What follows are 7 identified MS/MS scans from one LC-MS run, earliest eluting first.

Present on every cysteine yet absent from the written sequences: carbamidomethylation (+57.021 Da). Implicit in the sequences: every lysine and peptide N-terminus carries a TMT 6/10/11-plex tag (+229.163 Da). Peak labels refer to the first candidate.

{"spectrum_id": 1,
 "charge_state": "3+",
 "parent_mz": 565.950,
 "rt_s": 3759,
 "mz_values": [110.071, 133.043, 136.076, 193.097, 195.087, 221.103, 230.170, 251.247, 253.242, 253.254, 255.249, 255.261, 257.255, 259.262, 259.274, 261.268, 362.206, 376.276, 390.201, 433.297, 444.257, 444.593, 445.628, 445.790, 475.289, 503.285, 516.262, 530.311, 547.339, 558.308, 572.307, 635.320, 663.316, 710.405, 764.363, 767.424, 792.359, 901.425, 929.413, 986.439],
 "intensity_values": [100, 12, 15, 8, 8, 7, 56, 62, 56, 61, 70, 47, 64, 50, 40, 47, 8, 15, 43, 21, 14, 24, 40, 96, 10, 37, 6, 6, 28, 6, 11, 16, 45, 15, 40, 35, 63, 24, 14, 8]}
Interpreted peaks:
| m/z | ion |
|---|---|
| 376.276 | y1 +K |
| 433.297 | y2 +G |
| 547.339 | y3 +N |
| 710.405 | y4 +Y |
| 767.424 | y5 +G |
| 390.201 | b1 +C |
| 503.285 | b2 +I |
| 663.316 | b3 +C |
| 792.359 | b4 +E |
| 929.413 | b5 +H |
| 986.439 | b6 +G |
| 530.311 | y3-NH3 |
| 362.206 | a1 |
| 475.289 | a2 |
| 635.320 | a3 |
| 764.363 | a4 |
| 901.425 | a5 |
| 110.071 | imm H |
| 133.043 | imm C(cam) |
| 136.076 | imm Y |
| 230.170 | tag ion |
Candidate: CICEHGYNGK (99%)
Mods: only the fixed ones; Elemental formula: C66[13C]8H116N18[15N]2O21S2; Calculated mass: 1694.8274 Da; Cleavages seen: 9 of 9

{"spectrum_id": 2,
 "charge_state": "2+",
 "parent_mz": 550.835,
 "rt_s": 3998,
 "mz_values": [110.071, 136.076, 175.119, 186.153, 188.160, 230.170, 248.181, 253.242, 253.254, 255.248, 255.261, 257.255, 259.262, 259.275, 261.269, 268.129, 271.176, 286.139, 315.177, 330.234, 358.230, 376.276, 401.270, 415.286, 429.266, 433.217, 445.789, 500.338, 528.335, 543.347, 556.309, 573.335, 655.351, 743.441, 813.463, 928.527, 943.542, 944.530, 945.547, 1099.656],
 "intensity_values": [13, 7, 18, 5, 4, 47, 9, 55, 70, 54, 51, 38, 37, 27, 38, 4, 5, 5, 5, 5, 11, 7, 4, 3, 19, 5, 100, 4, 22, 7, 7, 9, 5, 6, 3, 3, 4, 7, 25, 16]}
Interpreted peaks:
| m/z | ion |
|---|---|
| 175.119 | y1 +R |
| 573.335 | y5 |
| 743.441 | y7 +AV |
| 358.230 | b1 +Q |
| 429.266 | b2 +A |
| 528.335 | b3 +V |
| 813.463 | b6 +PST |
| 271.176 | y2-NH3 |
| 556.309 | y5-NH3 |
| 330.234 | a1 |
| 401.270 | a2 |
| 500.338 | a3 |
| 230.170 | tag ion |
Candidate: QAVPSTLR (90%)
Mods: only the fixed ones; Elemental formula: C45[13C]4H86N13[15N]O14; Calculated mass: 1099.6552 Da; Cleavages seen: 5 of 7; Source protein: Uncharacterized protein (MGAL_10B005918, A0A8B6ENU5); Protein positions: 12-19; Protein's organism: Mytilus galloprovincialis

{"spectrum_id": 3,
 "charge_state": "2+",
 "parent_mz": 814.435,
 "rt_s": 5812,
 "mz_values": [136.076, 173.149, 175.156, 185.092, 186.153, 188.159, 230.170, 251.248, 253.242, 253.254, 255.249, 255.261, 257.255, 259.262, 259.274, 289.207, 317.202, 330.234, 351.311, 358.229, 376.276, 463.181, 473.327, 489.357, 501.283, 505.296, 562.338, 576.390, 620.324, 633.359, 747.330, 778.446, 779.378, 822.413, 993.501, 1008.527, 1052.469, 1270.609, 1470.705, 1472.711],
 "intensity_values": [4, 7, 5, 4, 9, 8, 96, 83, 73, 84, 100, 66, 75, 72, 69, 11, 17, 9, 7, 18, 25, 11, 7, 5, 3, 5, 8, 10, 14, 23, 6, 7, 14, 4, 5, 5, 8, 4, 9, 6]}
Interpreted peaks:
| m/z | ion |
|---|---|
| 376.276 | y1 +K |
| 489.357 | y2 +L |
| 576.390 | y3 +S |
| 778.446 | y5 +SD |
| 1008.527 | y7 +TE |
| 358.229 | b1 +Q |
| 505.296 | b2 +F |
| 620.324 | b3 +D |
| 1052.469 | b7 |
| 330.234 | a1 |
| 230.170 | tag ion |
Candidate: QFDTESDSLK (90%)
Mods: only the fixed ones; Elemental formula: C65[13C]8H116N14[15N]2O25; Calculated mass: 1626.8507 Da; Cleavages seen: 7 of 9

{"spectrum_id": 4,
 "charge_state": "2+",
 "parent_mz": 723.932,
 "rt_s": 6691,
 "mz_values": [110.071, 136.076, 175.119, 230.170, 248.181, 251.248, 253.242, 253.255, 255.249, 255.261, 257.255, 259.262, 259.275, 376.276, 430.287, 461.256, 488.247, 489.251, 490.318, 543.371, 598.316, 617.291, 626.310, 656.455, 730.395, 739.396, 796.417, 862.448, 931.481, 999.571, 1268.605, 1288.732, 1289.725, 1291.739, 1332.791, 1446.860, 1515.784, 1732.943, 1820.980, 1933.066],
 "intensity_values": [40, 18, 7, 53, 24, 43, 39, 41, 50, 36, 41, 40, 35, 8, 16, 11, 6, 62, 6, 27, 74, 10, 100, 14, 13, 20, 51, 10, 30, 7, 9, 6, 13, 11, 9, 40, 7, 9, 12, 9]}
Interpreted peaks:
| m/z | ion |
|---|---|
| 376.276 | y1 +K |
| 730.395 | b5 |
| 1446.860 | precursor |
| 230.170 | tag ion |
Candidate: GSLQDVIEK (90%)
Mods: only the fixed ones; Elemental formula: C58[13C]8H113N13[15N]2O20; Calculated mass: 1445.8495 Da; Cleavages seen: 2 of 8

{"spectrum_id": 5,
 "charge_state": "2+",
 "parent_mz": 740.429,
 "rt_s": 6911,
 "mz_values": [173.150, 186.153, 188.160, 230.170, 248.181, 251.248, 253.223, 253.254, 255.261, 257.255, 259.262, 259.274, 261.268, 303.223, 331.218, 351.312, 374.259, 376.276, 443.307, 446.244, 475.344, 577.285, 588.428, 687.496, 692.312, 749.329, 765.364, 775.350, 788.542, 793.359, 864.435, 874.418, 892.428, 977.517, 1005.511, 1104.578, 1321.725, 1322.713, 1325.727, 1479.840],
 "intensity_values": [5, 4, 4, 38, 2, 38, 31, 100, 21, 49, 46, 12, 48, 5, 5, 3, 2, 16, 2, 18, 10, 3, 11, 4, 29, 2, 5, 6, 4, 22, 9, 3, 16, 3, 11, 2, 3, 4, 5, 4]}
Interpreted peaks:
| m/z | ion |
|---|---|
| 376.276 | y1 +K |
| 475.344 | y2 +V |
| 588.428 | y3 +L |
| 687.496 | y4 +V |
| 788.542 | y5 +T |
| 331.218 | b1 +T |
| 446.244 | b2 +D |
| 577.285 | b3 +M |
| 692.312 | b4 +D |
| 793.359 | b5 +T |
| 892.428 | b6 +V |
| 1005.511 | b7 +L |
| 1104.578 | b8 +V |
| 775.350 | b5-H2O |
| 874.418 | b6-H2O |
| 303.223 | a1 |
| 765.364 | a5 |
| 864.435 | a6 |
| 977.517 | a7 |
| 1479.840 | precursor |
| 230.170 | tag ion |
Candidate: TDMDTVLVK (99%)
Mods: only the fixed ones; Elemental formula: C59[13C]8H116N12[15N]2O20S; Calculated mass: 1478.8420 Da; Cleavages seen: 8 of 8; Source protein: T-complex protein 1 subunit zeta (MGAL_10B007667, A0A8B6F9J1); Protein positions: 200-208; Protein's organism: Mytilus galloprovincialis

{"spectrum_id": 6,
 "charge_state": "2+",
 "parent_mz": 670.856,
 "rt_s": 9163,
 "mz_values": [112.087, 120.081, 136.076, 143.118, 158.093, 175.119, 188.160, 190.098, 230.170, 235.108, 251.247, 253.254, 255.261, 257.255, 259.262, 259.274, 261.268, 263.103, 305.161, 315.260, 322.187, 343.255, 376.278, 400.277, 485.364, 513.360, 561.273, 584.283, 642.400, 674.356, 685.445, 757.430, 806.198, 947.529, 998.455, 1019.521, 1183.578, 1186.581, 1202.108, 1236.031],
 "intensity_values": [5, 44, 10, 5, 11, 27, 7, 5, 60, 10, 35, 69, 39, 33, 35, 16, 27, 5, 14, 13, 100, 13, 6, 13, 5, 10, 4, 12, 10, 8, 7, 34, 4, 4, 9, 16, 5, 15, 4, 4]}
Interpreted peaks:
| m/z | ion |
|---|---|
| 175.119 | y1 +R |
| 322.187 | y2 +F |
| 584.283 | y4 +FD |
| 998.455 | y8 |
| 343.255 | b1 +L |
| 400.277 | b2 +G |
| 513.360 | b3 +L |
| 642.400 | b4 +E |
| 757.430 | b5 +D |
| 1019.521 | b7 +FD |
| 158.093 | y1-NH3 |
| 305.161 | y2-NH3 |
| 315.260 | a1 |
| 485.364 | a3 |
| 235.108 | internal DF-CO |
| 263.103 | internal DF |
| 112.087 | imm R-NH3 |
| 120.081 | imm F |
| 230.170 | tag ion |
Candidate: LGLEDFDFR (99%)
Mods: only the fixed ones; Elemental formula: C59[13C]4H94N13[15N]O18; Calculated mass: 1339.6975 Da; Cleavages seen: 7 of 8

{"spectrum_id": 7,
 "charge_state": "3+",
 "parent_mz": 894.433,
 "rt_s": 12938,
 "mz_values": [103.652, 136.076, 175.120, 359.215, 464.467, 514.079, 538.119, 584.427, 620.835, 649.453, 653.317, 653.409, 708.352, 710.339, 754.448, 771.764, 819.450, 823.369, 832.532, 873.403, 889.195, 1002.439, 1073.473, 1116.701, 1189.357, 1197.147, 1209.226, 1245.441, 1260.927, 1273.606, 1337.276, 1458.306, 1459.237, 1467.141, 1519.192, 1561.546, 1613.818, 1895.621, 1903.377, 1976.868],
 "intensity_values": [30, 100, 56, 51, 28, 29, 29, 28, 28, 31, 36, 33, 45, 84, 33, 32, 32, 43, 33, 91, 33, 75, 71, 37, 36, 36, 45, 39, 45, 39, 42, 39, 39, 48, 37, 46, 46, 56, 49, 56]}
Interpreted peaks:
| m/z | ion |
|---|---|
| 175.120 | y1 +R |
| 708.352 | y5 |
| 823.369 | y6 +D |
| 359.215 | b1 +E |
| 653.317 | b3 +MY |
| 710.339 | b4 +G |
| 873.403 | b5 +Y |
| 1002.439 | b6 +E |
| 1073.473 | b7 +A |
| 136.076 | imm Y |
Candidate: EMYGYEAALYDPLLDEFWAR (90%)
Mods: only the fixed ones; Elemental formula: C123[13C]4H178N25[15N]O36S; Calculated mass: 2680.2722 Da; Cleavages seen: 9 of 19; Source protein: Uncharacterized protein (MGAL_10B055462, A0A8B6GZE3); Protein positions: 214-233; Protein's organism: Mytilus galloprovincialis

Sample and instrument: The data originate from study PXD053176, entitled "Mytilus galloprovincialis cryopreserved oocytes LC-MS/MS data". The sample was taken from Mytilus galloprovincialis. Peptides were generated by digestion with trypsin. Recorded on LTQ Orbitrap Elite.